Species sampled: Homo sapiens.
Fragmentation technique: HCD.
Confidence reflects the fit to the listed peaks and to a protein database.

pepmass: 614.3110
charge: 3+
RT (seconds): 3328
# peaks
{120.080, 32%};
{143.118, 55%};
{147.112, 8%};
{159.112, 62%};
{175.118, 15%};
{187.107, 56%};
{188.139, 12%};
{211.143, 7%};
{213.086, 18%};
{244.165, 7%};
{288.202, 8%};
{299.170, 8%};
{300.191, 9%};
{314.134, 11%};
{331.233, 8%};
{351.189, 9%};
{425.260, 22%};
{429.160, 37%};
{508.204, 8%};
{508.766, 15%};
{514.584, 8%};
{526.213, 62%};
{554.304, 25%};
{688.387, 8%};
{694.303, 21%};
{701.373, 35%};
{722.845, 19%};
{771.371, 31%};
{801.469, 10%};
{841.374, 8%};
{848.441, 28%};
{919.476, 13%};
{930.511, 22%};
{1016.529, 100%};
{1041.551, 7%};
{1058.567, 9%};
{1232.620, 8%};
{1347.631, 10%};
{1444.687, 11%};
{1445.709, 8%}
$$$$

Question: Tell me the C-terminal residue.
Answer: Arginine, i.e. R.

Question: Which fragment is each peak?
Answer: 120.080 [imm(F)] | 159.112 [a(2)] | 175.118 [y(1)] | 187.107 [b(2)] | 211.143 [internal LP] | 213.086 [internal PD] | 288.202 [y(2)] | 300.191 [b(3)] | 314.134 [internal PDT] | 351.189 [y(5)++] | 425.260 [y(3)] | 429.160 [internal PDTD] | 508.766 [y(8)++] | 514.584 [y(13)+++] | 526.213 [internal PPDTD] | 554.304 [y(4)] | 701.373 [y(5)] | 722.845 [y(12)++] | 771.371 [y(13)++] | 848.441 [y(6)] | 919.476 [y(7)] | 1016.529 [y(8)] | 1347.631 [y(11)] | 1444.687 [y(12)]

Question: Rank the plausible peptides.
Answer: SVLPPDTDPAFFEHLR (prob. 99%)